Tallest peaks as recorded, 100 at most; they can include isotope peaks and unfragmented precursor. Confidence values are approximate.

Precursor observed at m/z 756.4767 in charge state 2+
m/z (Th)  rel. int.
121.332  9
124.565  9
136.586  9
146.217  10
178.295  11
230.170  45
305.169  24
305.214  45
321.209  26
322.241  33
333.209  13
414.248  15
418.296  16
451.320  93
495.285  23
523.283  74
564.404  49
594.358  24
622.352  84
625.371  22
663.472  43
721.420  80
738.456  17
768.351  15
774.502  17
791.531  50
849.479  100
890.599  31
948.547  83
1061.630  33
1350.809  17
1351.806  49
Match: (tmtpro)-W(diox)VVQVLK(tmtpro) (prob. 0.90)
Modified residues: a TMTpro tag on the N-terminus, dioxidation on W1 and a TMTpro tag on K7 | Monoisotopic mass: 1510.9368 Da | Mass error: +1.3 ppm | Share of listed intensity explained: 71% | Bond coverage: 6 of 6 | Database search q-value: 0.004 | Residues whose order the peaks leave open: none
Assigned peaks:
whole tag 305.214
y1 451.320
a1 495.285
b1 523.283
y2 564.404
a2 594.358
b2 622.352
y3 663.472
b3 721.420
y4-17 774.502
y4 791.531
b4 849.479
y5 890.599
b5 948.547
b6 1061.630

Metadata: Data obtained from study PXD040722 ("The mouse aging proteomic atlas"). The sample material stems from Mus musculus. Experimental condition: strain: C57BL/6J; genotype: wild type; mixed in run: ages 6, 15, 24 and 30 months. Protein cleavage by trypsin. The instrument was Orbitrap Fusion Lumos.